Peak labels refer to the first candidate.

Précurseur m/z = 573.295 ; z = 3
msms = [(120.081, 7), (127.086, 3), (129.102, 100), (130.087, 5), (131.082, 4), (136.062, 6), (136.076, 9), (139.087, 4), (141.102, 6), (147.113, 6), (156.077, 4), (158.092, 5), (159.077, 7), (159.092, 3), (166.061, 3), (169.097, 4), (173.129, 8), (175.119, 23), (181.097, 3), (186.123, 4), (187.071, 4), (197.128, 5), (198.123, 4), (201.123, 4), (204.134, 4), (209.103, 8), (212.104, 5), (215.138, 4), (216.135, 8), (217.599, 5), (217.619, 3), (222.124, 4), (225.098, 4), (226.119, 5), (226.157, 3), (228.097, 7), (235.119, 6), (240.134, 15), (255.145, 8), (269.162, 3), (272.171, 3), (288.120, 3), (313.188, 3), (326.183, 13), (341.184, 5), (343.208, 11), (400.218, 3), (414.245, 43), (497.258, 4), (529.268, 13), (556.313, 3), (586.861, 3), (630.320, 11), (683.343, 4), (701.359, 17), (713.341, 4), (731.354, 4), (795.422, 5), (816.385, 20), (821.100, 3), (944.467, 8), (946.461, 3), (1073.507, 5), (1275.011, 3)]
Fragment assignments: y(1) +R 175.119 | y(3) +PA 343.208 | y(4) +A 414.245 | y(5) +D 529.268 | y(6) +T 630.320 | y(7) +A 701.359 | y(8) +D 816.385 | y(9) +K 944.467 | y(10) +E 1073.507 | b(2) +AS 159.077 | y(1)-NH3 158.092 | y(7)-H2O 683.343 | b(3)-H2O 269.162 | b(4)-H2O 326.183 | a(2) 131.082 | internal APA 240.134 | internal DAT 288.120
Putative peptide: ASKGTSIEKDATDAPAR, secure
PTMs: none
Share of listed intensity explained: 40%
Observed mass: 1716.863 Da
Order not fixed by the main ion series: A1-S2, K3-I7, P15-A16

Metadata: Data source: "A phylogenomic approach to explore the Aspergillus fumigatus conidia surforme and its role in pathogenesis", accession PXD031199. Experimental condition: material: conidial surface peptides (trypsin shaving); medium: potato dextrose agar. Cleaved with trypsin. Instrument = Q Exactive HF.